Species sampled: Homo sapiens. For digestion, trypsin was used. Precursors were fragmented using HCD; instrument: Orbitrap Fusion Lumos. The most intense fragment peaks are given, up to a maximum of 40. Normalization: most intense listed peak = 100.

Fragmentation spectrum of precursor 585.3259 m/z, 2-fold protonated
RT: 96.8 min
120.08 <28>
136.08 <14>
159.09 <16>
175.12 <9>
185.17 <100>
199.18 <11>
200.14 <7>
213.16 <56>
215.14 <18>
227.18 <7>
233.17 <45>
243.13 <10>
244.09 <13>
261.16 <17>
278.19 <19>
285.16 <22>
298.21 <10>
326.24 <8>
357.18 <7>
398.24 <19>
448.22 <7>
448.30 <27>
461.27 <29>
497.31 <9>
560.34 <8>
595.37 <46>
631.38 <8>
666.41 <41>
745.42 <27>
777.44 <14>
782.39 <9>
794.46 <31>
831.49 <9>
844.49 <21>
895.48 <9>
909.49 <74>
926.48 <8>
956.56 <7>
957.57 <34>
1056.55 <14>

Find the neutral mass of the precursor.
Neutral mass: 1168.637 Da; formula: (m/z − 1.00728) × 2.

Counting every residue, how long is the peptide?
10 amino acid residues.

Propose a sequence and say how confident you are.
LFDQAFGLPR[Label:13C(6)]
Estimated confidence: almost certain

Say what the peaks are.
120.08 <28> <imm. F>
136.08 <14> <?>
159.09 <16> <?>
175.12 <9> <?>
185.17 <100> <?>
199.18 <11> <?>
200.14 <7> <?>
213.16 <56> <?>
215.14 <18> <?>
227.18 <7> <?>
233.17 <45> <a2>
243.13 <10> <?>
244.09 <13> <internal DQ>
261.16 <17> <b2>
278.19 <19> <y2>
285.16 <22> <?>
298.21 <10> <?>
326.24 <8> <?>
357.18 <7> <?>
398.24 <19> <?>
448.22 <7> <?>
448.30 <27> <y4>
461.27 <29> <?>
497.31 <9> <?>
560.34 <8> <?>
595.37 <46> <y5>
631.38 <8> <?>
666.41 <41> <y6>
745.42 <27> <?>
777.44 <14> <y7-NH3>
782.39 <9> <?>
794.46 <31> <y7>
831.49 <9> <?>
844.49 <21> <?>
895.48 <9> <?>
909.49 <74> <y8>
926.48 <8> <?>
956.56 <7> <?>
957.57 <34> <?>
1056.55 <14> <?>

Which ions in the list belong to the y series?
y2, y4, y5, y6, y7 and y8.

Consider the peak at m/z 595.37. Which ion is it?
The ion at m/z 595.37 is y5, corresponding to the last 5 residues (FGLPR), charge 1+.